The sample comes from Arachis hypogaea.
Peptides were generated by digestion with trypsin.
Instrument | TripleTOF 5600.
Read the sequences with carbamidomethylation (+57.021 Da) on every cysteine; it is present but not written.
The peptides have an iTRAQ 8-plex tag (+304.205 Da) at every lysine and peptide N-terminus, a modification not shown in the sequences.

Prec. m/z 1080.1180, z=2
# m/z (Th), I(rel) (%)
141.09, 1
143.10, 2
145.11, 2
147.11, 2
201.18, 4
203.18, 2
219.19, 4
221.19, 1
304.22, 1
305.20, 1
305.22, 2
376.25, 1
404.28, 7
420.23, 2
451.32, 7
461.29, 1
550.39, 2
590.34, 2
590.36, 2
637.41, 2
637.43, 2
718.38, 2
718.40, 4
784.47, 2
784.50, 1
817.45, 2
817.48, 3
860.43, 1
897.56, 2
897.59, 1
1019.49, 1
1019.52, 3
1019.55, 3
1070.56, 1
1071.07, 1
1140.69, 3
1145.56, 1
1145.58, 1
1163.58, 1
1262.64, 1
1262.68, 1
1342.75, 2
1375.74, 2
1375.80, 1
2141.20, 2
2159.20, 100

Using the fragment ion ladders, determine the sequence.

The precursor appears at m/z 1080.1180 with charge 2+; its neutral mass is 2158.221 Da.

With water plus a proton (19.018) as the starting point, the y ladder from the C-terminus reads:
y1 451.32: +432.30 = K(+304.21)
y2 550.39: +99.07 = V
y3 637.43: +87.04 = S
y4 784.50: +147.07 = F
y? 1140.69: +356.19 = a stretch that the mass alone does not identify
y? 1342.75: +202.06 = possibly A + M, or D + S
Difference between MH+ and the last y ion: 816.48 = a stretch that the mass alone does not identify

b ions in order from the N-terminus, measured from a proton (1.007):
b1 404.28: +403.27 = V with the terminal +304.21
b? 590.34: +186.06 = possibly W, or A + D, or E + G
b? 718.40: +128.06 = Q
b? 817.48: +99.08 = V
b? 1019.52: +202.04 = possibly D + S
b? 1163.58: +144.06 = possibly G + S
b? 1262.64: +99.06 = V
b? 1375.74: +113.10 = L/I

Partial sequence: V[186.06 Da]QV[202.04 Da][144.06 Da]VLFSVK. L = Leu or Ile.

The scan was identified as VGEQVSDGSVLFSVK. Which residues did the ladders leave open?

186.06 Da is GE, whose residues add up to 186.064.
202.04 Da is SD, whose residues add up to 202.059.
144.06 Da is GS, whose residues add up to 144.053.
Whole peptide: calculated 2158.210 Da, measured 2158.221.

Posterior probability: 99%
What each peak is: b1 at 404.28; y1 at 451.32; y2 at 550.39; b3 at 590.34; y3 at 637.43; b4 at 718.40; y4 at 784.50; b5 at 817.48; y5 at 897.56; b7 at 1019.52; y8 at 1140.69; b9-H2O at 1145.58; b9 at 1163.58; b10 at 1262.64; y10 at 1342.75; b11 at 1375.74